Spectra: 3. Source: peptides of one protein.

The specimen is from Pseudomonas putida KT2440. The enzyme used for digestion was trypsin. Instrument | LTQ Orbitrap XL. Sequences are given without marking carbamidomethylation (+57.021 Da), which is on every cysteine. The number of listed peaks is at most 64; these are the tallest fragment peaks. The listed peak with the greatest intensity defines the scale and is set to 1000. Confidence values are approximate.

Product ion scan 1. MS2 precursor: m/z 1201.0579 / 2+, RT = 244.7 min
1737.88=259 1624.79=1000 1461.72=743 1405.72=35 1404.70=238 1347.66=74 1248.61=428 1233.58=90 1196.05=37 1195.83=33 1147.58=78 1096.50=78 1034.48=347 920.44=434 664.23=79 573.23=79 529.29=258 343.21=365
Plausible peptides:
  DTTCWIYGGVTLNPMYWPAR, almost certain
Peak identities: 343.21 is y3, 529.29 is y4, 664.23 is b5, 920.44 is y7, 1034.48 is y8, 1147.58 is y9, 1248.61 is y10, 1347.66 is y11, 1404.70 is y12, 1461.72 is y13, 1624.79 is y14, 1737.88 is y15

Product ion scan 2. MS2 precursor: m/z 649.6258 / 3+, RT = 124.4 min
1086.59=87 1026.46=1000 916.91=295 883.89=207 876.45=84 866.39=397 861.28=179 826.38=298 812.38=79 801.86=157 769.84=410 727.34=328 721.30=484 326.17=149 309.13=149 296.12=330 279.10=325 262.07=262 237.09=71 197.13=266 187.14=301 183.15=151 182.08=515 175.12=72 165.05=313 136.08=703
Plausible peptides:
  GGGHCMTCPIVRDPINY, almost certain
Peak identities: 136.08 is imm. Y, 182.08 is y1, 279.10 is y2-17, 296.12 is y2, 309.13 is b4, 326.17 is internal-DPI, 721.30 is b13^2, 769.84 is b14^2, 826.38 is b15^2, 861.28 is b8, 876.45 is y7, 916.91 is y15^2, 1086.59 is y9

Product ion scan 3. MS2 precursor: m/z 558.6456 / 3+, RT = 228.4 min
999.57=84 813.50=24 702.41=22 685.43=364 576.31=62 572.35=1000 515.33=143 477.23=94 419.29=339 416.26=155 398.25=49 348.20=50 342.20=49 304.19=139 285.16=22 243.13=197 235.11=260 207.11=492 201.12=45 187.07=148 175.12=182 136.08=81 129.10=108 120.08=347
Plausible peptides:
  SFIEVVGEQLGVQLR, almost certain
Peak identities: 120.08 is imm. F, 175.12 is y1, 187.07 is internal-GE, 207.11 is a2, 235.11 is b2, 243.13 is internal-IE, 342.20 is internal-IEV, 348.20 is b3, 416.26 is y3, 477.23 is b4, 515.33 is y4, 572.35 is y5, 576.31 is b5, 685.43 is y6, 813.50 is y7, 999.57 is y9

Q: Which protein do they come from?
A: Arginine deiminase (arcA, Q88P52).

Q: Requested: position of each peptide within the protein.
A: DTTCWIYGGVTLNPMYWPAR (166-185), SFIEVVGEQLGVQLR (324-338), GGGHCMTCPIVRDPINY (401-417).

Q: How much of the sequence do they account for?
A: The covered part amounts to 52 of 417 residues (12%).